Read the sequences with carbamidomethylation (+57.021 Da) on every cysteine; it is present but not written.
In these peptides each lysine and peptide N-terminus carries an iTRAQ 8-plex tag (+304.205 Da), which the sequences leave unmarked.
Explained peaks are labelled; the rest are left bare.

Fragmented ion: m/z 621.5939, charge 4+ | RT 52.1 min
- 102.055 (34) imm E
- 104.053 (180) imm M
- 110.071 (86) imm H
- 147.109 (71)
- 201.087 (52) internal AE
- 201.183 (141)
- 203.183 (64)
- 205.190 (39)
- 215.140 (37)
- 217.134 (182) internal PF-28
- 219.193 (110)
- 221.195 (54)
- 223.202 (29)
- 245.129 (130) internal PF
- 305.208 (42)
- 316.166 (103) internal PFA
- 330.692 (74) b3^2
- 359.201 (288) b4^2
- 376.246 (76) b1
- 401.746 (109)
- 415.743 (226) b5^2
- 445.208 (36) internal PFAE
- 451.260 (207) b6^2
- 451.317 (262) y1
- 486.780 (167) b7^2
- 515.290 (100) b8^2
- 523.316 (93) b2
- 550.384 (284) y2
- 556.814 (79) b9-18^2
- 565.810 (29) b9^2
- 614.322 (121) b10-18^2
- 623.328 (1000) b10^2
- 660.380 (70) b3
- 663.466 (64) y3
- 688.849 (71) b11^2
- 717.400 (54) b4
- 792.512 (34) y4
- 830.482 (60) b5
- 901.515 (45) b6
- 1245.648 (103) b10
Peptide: AFHGLAAGTDMPFAEIVK
P(correct): 99%
Elemental formula: C100[13C]14H179N27[15N]2O30S
Theoretical neutral mass: 2482.3504 Da
Matched intensity: 86%
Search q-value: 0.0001
Measured neutral mass: 2482.346 Da
Order not shown by the fragments: P12-A14

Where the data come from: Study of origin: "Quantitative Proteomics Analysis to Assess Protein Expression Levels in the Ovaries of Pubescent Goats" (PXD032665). This one is from Capra hircus. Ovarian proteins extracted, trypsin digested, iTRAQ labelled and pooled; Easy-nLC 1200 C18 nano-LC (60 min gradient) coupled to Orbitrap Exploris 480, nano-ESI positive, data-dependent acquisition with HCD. Recorded for this sample: strain: Anhui white goat; material: ovary; itraq mix: prepubertal and pubertal ovaries. The protease here was trypsin.